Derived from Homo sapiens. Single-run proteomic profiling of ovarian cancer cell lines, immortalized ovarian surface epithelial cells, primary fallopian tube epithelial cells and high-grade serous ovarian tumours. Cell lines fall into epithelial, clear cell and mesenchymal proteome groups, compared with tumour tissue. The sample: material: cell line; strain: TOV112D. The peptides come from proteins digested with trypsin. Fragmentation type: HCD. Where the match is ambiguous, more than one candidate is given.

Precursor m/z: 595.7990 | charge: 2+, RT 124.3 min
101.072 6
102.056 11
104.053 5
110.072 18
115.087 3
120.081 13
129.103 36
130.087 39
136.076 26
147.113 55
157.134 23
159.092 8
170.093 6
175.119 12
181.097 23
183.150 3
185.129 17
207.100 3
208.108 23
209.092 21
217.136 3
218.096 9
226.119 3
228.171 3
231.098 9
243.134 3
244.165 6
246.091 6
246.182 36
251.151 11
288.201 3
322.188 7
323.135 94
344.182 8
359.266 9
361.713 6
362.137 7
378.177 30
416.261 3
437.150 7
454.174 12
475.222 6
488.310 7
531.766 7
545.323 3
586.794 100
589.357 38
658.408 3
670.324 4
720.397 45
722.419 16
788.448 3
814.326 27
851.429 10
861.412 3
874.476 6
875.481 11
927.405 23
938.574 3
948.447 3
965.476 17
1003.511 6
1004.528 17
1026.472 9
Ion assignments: 147.11 [y(1) +K]; 246.18 [y(2) +V]; 359.27 [y(3) +I]; 488.31 [y(4) +E]; 589.36 [y(5) +T]; 720.40 [y(6) +M]; 965.48 [y(8) +NM]; 531.77 [y(9)++ +P]; 226.12 [b(2) +QP]; 129.10 [y(1)-H2O]; 130.09 [y(1)-NH3]; 228.17 [y(2)-H2O]; 948.45 [y(8)-NH3]; 208.11 [b(2)-H2O]; 209.09 [b(2)-NH3]; 323.14 [b(3)-NH3]; 454.17 [b(4)-NH3]; 814.33 [b(7)-H2O]; 927.41 [b(8)-H2O]; 1026.47 [b(9)-H2O]; 101.07 [a(1)]; 586.79 [precursor-H2O++]; 218.10 [internal-NM-CO]; 231.10 [internal-TE]; 243.13 [internal-EI]; 246.09 [internal-NM]; 344.18 [internal-TEI]; 362.14 [internal-MTE]; 475.22 [internal-MTEI]; 102.06 [immonium E]; 104.05 [immonium M]
Proposed sequence: QPNMMTEIVK
Match probability: 99%
PTMs: none | Chemical formula: C50H87N13O16S2 | Precursor mass error: -0.1 ppm | Cleavages seen: 8 of 9 | Protein match: Protein diaphanous homolog 2 (DIAPH2, O60879) | Protein's organism: Homo sapiens | Precursor neutral mass: 1189.583 Da | Order not fixed by the main ion series: N3-M4